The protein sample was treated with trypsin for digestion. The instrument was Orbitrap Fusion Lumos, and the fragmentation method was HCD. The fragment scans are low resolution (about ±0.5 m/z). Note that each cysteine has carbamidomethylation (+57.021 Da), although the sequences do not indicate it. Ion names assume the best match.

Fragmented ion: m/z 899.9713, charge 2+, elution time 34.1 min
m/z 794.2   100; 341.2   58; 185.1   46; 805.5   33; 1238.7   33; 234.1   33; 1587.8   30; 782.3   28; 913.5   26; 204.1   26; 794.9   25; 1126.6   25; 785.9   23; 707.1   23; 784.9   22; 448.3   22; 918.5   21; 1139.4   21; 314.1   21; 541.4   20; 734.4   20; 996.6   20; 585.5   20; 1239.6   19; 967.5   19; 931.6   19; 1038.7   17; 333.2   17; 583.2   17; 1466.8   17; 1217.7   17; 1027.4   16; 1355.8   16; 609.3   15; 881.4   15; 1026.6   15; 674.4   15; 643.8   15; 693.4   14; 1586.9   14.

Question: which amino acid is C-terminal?
K = lysine.

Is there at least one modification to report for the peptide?
No, none to report.

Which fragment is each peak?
[(234.1, "y2 +SK"), (333.2, "y3 +V"), (448.3, "y4 +D"), (674.4, "y6 +LL"), (805.5, "y7 +M"), (918.5, "y8 +L"), (585.5, "y10²⁺ +NH"), (693.4, "y12²⁺ +TD"), (1586.9, "y15 +SGG"), (794.2, "y15²⁺"), (881.4, "b9"), (1238.7, "b12 +LML"), (1466.8, "b14 +LD"), (1038.7, "y9-NH3"), (784.9, "y15-H2O²⁺"), (185.1, "a2"), (1239.6, "b12+i")]

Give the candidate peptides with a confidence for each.
IVSGGTDNHLMLLDVSK 99%

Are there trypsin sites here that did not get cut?
No.

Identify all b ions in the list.
b9, b12 and b14.

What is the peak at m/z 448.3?
m/z 448.3 is assigned as y4, that is, the last 4 residues (DVSK), charge 1+.

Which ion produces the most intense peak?
Peak m/z 794.2 -> y15²⁺: the last 15 residues (SGGTDNHLMLLDVSK), charge 2+.